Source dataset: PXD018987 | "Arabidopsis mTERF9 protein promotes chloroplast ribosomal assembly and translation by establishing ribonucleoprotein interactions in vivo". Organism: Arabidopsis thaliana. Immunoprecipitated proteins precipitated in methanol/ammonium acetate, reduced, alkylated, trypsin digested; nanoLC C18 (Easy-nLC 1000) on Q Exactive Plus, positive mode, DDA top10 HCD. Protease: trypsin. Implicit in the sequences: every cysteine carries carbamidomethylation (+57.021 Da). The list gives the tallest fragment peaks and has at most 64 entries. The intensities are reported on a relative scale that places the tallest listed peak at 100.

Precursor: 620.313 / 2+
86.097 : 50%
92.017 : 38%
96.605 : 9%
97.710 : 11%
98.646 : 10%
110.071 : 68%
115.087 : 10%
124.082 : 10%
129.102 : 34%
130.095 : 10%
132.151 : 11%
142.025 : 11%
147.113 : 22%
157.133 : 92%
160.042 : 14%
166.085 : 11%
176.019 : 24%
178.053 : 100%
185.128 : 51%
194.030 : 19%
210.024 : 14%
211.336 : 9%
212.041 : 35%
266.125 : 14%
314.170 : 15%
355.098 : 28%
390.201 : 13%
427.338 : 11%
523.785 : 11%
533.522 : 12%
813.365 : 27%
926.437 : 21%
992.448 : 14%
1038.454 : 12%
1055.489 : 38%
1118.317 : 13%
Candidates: {"AIELTEQANTK with a sodium ion in place of a proton (+21.982 Da); the site is not settled": 0.90}
Measured neutral mass: 1238.611 Da
Assigned peaks: a2+ 157.13, b2+ 185.13, L/I immonium 86.10, y9+ 1055.49, y1-H2O+ 129.10, y7+ 813.37, y1+ 147.11, y8+ 926.44, b3+ 314.17, b9+ 992.45, y9-NH3+ 1038.45